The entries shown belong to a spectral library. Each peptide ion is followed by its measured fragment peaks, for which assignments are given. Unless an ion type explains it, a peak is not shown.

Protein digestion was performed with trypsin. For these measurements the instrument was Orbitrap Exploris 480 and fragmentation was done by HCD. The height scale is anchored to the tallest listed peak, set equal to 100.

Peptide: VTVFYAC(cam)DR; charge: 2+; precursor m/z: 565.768
120.081 21 Imm-F
136.076 15 Imm-Y
173.128 47 a2
175.119 26 y1
183.113 36 b2-H2O
201.123 36 b2
219.149 15 int. VF-CO
247.144 6 int. VF
282.181 27 b3-H2O
283.144 7 int. FY-CO
311.139 4 int. FY
433.149 6 y3-NH3
450.176 8 y3
504.187 4 y4-NH3
521.213 33 y4
684.277 71 y5
814.313 3 y6-NH3
831.345 100 y6
930.413 57 y7
1031.458 19 y8
Confidence: 99%

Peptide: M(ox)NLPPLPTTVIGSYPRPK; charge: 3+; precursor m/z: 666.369
129.102 25 y1-H2O
136.076 10 Imm-Y
147.113 9 y1
183.149 13 int. LP-CO
195.114 6 int. PP
198.088 6 b2-CH4SO
211.144 8 int. LP
245.059 8 b2-NH3
262.085 52 b2
308.196 21 int. LPP
311.171 17 b3-CH4SO
375.169 42 b3
497.319 10 y4
658.371 12 y12^2
682.361 9 b6
747.417 8 y6
803.458 9 y15-NH3^2
804.437 47 y7
811.966 100 y15^2
917.519 30 y8
1016.592 8 y9
1315.735 29 y12
Confidence: 99%

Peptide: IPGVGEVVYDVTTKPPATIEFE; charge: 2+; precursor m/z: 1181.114
136.076 10 Imm-Y
155.082 10 int. PG
183.149 7 a2
211.144 7 b2
254.149 16 int. PGV
266.150 6 int. PPA
268.165 11 b3
286.140 6 int. VGE
295.129 6 y2
311.171 7 int. PGVG
440.213 20 int. PGVGE
480.283 8 int. PPATI
539.282 22 int. PGVGEV
553.297 11 b6
609.322 12 int. PPATIE
624.372 11 a7
652.366 20 b7
751.435 14 b8
903.446 100 y8
1029.523 10 b10
1031.536 11 y9
1124.582 6 y21^2
1128.589 8 b11
1233.636 11 y11
1332.702 8 y12
1447.731 10 y13
1610.799 17 y14
1709.874 11 y15
Confidence: 99%